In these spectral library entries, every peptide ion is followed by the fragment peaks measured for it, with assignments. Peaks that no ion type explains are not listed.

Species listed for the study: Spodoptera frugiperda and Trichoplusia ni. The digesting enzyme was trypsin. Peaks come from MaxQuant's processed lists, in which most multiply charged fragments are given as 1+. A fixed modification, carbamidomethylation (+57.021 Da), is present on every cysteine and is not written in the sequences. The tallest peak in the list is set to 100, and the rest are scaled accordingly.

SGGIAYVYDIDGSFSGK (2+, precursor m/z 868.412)
120.081 42 = F immonium
129.102 38 = y1-H2O
136.076 80 = Y immonium
145.061 15 = b2
147.113 25 = y1
202.082 77 = b3
204.134 24 = y2
207.113 20 = int AY-CO
228.134 17 = int GGI
229.118 17 = int DI
235.107 33 = int AY
235.144 16 = int YV-CO
263.139 17 = int YV
287.171 96 = a4
291.166 53 = y3
297.155 17 = b4-H2O
315.166 49 = b4
348.192 52 = int IAY
358.209 39 = a5
368.194 38 = b5-H2O
378.164 21 = int VYD
386.203 39 = b5
405.215 15 = int GIAY
438.237 51 = y4
491.249 23 = int VYDI
521.274 24 = a6
525.268 23 = y5
531.258 20 = b6-H2O
549.266 26 = b6
582.289 98 = y6
697.315 59 = y7
810.399 52 = y8
925.425 43 = y9
1088.488 100 = y10
1187.558 53 = y11
1350.622 37 = y12
Conf.: almost certain